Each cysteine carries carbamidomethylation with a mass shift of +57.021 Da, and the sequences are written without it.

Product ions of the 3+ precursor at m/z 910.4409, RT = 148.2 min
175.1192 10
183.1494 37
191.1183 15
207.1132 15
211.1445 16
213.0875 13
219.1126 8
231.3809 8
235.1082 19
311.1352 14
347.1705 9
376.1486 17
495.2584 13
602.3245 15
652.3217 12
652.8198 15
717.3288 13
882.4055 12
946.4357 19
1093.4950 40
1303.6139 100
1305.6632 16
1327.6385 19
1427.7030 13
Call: AFAGVTTHEGQVEVPIFDNDQDIAR
Certainty: 90%
Modifications: none; Elemental formula: C119H181N33O41; Precursor error: -3.1 ppm; Matched intensity: 67%; Source protein: Methylthioribulose-1-phosphate dehydratase (mtnB, Q9I342); Protein positions: 124-148; Organism: Pseudomonas aeruginosa; Measured neutral mass: 2728.301 Da
Identified fragments: 1303.6139 y11; 1093.4950 y9; 183.1494 internal-PI-CO; 946.4357 y8; 1327.6385 b13; 211.1445 internal-PI; 652.8198 y11++ 13C; 191.1183 a2; 602.3245 y5; 652.3217 y11++; 175.1192 y1; 347.1705 b4; 219.1126 b2

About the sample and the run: Species sampled: Pseudomonas aeruginosa PAO1. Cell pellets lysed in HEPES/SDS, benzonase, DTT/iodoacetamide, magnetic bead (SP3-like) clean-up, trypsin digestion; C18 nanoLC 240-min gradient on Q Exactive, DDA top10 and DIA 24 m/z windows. The peptides result from digestion with trypsin. Acquired on Q Exactive.